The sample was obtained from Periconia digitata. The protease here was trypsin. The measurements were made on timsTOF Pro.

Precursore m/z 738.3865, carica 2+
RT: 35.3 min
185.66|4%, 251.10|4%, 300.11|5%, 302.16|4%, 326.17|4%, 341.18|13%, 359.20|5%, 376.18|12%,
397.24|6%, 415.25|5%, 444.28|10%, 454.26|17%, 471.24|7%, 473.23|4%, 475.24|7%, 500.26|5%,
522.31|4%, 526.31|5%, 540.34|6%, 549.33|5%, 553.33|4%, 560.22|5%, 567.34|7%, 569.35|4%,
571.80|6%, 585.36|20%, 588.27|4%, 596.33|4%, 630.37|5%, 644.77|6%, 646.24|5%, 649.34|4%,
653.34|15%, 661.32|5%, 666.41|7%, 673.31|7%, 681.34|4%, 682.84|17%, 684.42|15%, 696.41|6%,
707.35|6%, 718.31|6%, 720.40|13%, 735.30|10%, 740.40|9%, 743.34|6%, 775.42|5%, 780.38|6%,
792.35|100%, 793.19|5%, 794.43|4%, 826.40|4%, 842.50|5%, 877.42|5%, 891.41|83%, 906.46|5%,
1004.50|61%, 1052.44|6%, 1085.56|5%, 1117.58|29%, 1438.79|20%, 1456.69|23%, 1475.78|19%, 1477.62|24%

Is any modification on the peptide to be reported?
Modifications to report: none.

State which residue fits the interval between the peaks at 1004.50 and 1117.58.
The match is leucine or isoleucine (L/I): gap 113.08, residue mass 113.08.

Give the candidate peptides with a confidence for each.
* GISTLIVGFDPNDK (prob. 99%)

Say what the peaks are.
  792.35 y7
  891.41 y8
  1004.50 y9
  1117.58 y10
  585.36 b6
  454.26 b5-H2O
  653.34 y12²⁺
  684.42 b7
  341.18 b4-H2O
  376.18 y3
  567.34 b6-H2O
  666.41 b7-H2O
  718.31 y6-NH3
  415.25 int(ISTL)
  473.23 y4
  588.27 y5

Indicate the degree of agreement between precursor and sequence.
Theory gives m/z 738.3907; the error is then -5.6 ppm.